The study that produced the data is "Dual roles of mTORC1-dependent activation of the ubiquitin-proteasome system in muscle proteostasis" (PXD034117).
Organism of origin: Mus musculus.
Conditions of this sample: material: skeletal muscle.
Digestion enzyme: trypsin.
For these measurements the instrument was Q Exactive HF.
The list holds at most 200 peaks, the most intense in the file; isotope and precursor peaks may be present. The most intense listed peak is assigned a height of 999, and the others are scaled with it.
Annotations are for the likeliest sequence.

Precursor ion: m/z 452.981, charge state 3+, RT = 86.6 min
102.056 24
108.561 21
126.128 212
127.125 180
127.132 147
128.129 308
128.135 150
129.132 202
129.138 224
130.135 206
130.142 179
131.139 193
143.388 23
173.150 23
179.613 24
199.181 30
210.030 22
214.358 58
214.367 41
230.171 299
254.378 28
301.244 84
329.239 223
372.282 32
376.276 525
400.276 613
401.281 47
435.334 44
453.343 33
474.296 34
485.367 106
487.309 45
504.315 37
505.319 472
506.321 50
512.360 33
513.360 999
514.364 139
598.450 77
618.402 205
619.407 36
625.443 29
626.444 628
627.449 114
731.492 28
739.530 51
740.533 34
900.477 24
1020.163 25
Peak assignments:
Imm-E: 102.06
reporter ion: 126.13
reporter ion: 127.13
reporter ion: 127.13
reporter ion: 128.13
reporter ion: 128.14
reporter ion: 129.13
reporter ion: 129.14
reporter ion: 130.14
reporter ion: 130.14
reporter ion: 131.14
cleaved tag: 230.17
a1: 301.24
b1: 329.24
a2: 372.28
y1: 376.28
b2: 400.28
b2 M+1: 401.28
int(LLLL): 453.34
a3: 485.37
y2-H2O: 487.31
y2: 505.32
y2 M+1: 506.32
b3: 513.36
b3 M+1: 514.36
a4: 598.45
y3: 618.40
y3 M+1: 619.41
b4: 626.44
b4 M+1: 627.45
y4: 731.49
b5: 739.53
b5 M+1: 740.53
Ranked matches: {"[+229.1629]-VALLLLEK[+229.1629]": "99%"}
Mods: a TMT 6/10/11-plex tag on the N-terminus and a TMT 6/10/11-plex tag on K8; Calculated monoisotopic mass: 1355.9158 Da; Cleavages seen: 7 of 7; Precursor neutral mass: 1355.921 Da